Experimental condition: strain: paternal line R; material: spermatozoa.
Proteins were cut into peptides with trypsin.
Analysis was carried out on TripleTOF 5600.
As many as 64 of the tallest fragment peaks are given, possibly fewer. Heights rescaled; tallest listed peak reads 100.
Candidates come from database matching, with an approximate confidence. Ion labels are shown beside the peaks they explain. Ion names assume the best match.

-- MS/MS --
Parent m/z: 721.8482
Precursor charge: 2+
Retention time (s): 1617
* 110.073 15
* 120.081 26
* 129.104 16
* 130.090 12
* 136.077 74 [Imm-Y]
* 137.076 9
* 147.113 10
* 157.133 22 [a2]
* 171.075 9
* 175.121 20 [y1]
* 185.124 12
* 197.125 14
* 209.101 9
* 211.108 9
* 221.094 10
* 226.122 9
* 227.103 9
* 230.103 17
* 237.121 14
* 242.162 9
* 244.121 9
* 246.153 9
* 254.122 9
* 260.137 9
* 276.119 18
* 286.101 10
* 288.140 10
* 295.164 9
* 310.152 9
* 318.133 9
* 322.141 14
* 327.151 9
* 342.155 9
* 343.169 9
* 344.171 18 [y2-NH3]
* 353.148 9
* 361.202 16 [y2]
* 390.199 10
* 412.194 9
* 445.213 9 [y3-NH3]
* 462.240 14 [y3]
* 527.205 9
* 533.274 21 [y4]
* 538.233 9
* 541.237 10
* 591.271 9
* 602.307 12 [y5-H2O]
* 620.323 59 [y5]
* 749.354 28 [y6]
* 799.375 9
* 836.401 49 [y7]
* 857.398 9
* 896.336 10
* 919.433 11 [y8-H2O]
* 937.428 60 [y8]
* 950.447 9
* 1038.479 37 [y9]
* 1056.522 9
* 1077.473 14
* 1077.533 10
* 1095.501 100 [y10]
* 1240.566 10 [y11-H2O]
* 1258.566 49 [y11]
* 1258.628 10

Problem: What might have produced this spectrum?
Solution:
1) ALYGTTSESATWR (0.99)

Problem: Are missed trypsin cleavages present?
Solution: Zero missed sites.

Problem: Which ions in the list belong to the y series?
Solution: y1, y2, y3, y4, y5, y6, y7, y8, y9, y10 and y11.

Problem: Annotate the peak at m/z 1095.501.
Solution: The peak at m/z 1095.501 is assigned to y10, which represents the last 10 residues (GTTSESATWR), charge 1+.

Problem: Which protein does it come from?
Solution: Neprilysin (MME, P08049), residues 397 to 409.